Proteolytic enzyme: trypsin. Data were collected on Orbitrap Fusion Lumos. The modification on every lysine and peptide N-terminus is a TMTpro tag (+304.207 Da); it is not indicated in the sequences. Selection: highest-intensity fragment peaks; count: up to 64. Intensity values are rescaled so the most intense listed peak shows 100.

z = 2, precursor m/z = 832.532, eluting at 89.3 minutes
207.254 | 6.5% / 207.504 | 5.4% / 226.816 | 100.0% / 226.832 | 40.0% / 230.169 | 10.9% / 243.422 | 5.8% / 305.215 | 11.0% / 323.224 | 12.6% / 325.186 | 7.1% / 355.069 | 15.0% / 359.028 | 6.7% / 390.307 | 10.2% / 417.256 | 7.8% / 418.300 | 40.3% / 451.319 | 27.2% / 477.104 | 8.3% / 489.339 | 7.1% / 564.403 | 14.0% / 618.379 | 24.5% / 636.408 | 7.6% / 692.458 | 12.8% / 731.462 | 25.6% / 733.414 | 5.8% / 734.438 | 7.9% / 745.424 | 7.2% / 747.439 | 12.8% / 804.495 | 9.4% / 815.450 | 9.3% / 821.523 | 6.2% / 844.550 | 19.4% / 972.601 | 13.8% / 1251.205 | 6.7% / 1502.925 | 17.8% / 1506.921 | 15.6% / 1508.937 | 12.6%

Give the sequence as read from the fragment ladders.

The precursor ion (m/z 832.532, charge 2+) has a neutral mass of 1663.049 Da.

y ladder from the C-terminus, baseline water + proton = 19.018:
y1 451.319: +432.301 = K(+304.21)
y2 564.403: +113.084 = L/I
y3 692.458: +128.055 = Q
Last y ion to whole peptide (MH+): 971.60 = an unassigned stretch

We read the b series from the N-terminus, starting from a proton (1.007):
b1 418.300: +417.293 = L/I with the terminal +304.21
b3 618.379: +200.079 = a gap that could be A + E, or C + P
b4 731.462: +113.083 = L/I
b5 844.550: +113.088 = L/I
b6 972.601: +128.051 = Q
Mass difference, last b ion to MH+ minus H2O: 673.45 = an unassigned stretch

That gives L<200.079>LLQQLK; these steps do not settle the rest. I and L are not distinguished.

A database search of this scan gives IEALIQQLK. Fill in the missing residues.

- EA: calculated 200.080, observed 200.079
Its calculated mass is 1663.053 Da, and the precursor gives 1663.049.

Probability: 98%
Labelled peaks:
305.215,cleaved tag
390.307,a1
418.300,b1
451.319,y1
564.403,y2
618.379,b3
692.458,y3
731.462,b4
844.550,b5
972.601,b6